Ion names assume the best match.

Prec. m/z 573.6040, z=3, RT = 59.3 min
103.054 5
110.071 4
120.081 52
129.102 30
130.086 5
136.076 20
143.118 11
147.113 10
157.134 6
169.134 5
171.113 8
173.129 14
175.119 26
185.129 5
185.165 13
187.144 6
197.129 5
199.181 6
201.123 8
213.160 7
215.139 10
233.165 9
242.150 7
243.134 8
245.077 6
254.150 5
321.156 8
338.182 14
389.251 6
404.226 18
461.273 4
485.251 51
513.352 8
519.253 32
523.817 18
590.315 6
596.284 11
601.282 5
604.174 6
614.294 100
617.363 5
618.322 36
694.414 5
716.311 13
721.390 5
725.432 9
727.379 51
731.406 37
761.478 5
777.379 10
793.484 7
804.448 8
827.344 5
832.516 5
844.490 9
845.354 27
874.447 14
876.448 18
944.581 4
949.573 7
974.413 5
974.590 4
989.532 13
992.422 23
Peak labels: {"y1+ +R": 175.119, "y2+ +Y": 338.182, "y3+ +F": 485.251, "y4+ +E": 614.294, "y5+ +L": 727.379, "y6+ +F": 874.447, "b5+": 601.282, "b6+ +D": 716.311, "b7+ +E": 845.354, "b8+ +F": 992.422, "y2-NH3+": 321.156, "y4-H2O+": 596.284, "b7-H2O+": 827.344, "b8-H2O+": 974.413, "int(LE-CO)": 215.139, "int(LE)": 243.134, "int(DE)": 245.077, "Imm-F": 120.081, "Imm-Y": 136.076}
Proposed peptide: LKDDEDEFLEFYR
Match confidence: almost certain, 99%
PTMs: none
Chemical formula: C78H111N17O27
Calculated monoisotopic mass: 1717.7835 Da
Precursor mass error: +3.9 ppm
Explained intensity: 50%
Source protein: Chaperone protein HtpG (htpG, A0AA86AMI3)
Protein positions: 175-187
Organism: Sulfurospirillum multivorans
Termini: one end was not made by the enzyme

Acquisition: Species in the dataset: Sulfurospirillum multivorans and Sulfurospirillum cavolei NBRC 109482. Sample details: material: cells; extract: crude extract, short SDS gel cleanup. Peptides were produced with trypsin as the protease. Instrument: Orbitrap Fusion, HCD.